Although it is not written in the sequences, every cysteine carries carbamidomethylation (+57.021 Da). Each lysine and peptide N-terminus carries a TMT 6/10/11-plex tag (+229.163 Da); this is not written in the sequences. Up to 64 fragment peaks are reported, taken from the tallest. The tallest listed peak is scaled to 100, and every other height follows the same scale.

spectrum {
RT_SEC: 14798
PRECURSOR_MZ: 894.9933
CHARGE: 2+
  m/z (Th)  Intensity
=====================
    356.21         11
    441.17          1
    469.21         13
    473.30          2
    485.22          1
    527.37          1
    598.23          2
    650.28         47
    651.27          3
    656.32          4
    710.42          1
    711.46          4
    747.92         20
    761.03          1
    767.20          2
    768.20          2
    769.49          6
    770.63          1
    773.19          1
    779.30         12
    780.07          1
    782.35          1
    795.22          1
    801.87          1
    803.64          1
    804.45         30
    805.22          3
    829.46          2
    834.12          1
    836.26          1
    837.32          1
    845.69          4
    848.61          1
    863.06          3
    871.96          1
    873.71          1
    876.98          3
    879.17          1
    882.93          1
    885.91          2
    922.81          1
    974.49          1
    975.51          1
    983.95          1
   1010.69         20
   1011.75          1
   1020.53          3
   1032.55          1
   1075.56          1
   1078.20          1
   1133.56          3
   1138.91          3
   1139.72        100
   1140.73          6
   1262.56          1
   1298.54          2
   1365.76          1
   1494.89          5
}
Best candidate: ALLELQLEPEELY
Confidence: very high
Alternatives: nothing close
Calculated mass: 1787.9760 Da; Bond coverage: 5 of 12; Source protein: Elongation factor 2 (Eef2, P05197); Neutral mass: 1787.972 Da; Cleavage: one end was not made by the enzyme
Fragment ions: y5 at 650.28, y6 at 779.30, y8 at 1020.53, y9 at 1133.56, b4 at 656.32, b5 at 769.49, b7 at 1010.69, b8 at 1139.72, b11 at 1494.89, precursor-H2O++ at 885.91, y5 iso1 at 651.27, b5 iso1 at 770.63, b7 iso1 at 1011.75, b8 iso1 at 1140.73

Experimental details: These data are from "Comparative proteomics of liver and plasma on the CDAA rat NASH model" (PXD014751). Sample from Rattus norvegicus. Sample conditions: strain: Han Wistar (RjHan:WI); time: 12 weeks on diet; diet: CDAA and CSAA animals mixed in one TMT plex. The protease here was trypsin. Measured on Orbitrap Fusion Lumos (CID). Fragment masses are of low resolution, good to about 0.5 m/z.